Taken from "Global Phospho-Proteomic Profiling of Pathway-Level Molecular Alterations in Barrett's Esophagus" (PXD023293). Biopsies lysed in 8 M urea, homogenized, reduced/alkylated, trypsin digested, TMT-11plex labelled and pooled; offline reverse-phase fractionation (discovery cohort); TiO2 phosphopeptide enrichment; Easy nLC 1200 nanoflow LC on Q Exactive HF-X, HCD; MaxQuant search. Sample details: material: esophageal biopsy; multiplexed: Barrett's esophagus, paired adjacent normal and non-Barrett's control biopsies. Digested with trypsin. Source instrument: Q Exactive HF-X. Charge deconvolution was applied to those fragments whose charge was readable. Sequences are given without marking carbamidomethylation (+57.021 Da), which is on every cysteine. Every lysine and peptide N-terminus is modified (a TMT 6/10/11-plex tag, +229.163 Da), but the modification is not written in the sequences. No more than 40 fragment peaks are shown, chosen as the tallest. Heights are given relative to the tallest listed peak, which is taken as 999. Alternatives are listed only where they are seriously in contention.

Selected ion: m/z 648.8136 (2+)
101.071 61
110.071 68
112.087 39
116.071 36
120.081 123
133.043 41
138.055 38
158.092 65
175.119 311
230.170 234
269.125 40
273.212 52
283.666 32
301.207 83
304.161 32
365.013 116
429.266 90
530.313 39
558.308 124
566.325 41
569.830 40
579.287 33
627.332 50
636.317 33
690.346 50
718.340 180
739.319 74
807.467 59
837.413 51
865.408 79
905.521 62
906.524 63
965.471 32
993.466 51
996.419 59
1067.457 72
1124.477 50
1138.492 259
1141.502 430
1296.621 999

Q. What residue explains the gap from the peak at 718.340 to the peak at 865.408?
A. The residue matching the gap of 147.068 is phenylalanine (F), residue mass 147.068.

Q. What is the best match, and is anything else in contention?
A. AQECFQER (prob. 0.99)

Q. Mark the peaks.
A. 1296.621 -> prec+; 175.119 -> y1+; 230.170 -> whole tag; 718.340 -> b4+; 558.308 -> b3+; 120.081 -> immonium F; 429.266 -> b2+; 301.207 -> b1+; 865.408 -> b5+; 739.319 -> y5+; 158.092 -> y1-NH3+; 101.071 -> immonium Q; 996.419 -> y7+; 273.212 -> a1+; 837.413 -> a5+; 993.466 -> b6+; 690.346 -> a4+; 133.043 -> immonium C(cam); 112.087 -> immonium R-NH3; 530.313 -> a3+; 579.287 -> y4+; 304.161 -> y2+; 965.471 -> a6+

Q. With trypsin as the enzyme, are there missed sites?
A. Missed cleavages: none.

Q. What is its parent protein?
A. Disintegrin and metalloproteinase domain-containing protein 17 (ADAM17, P78536), residues 466 to 473.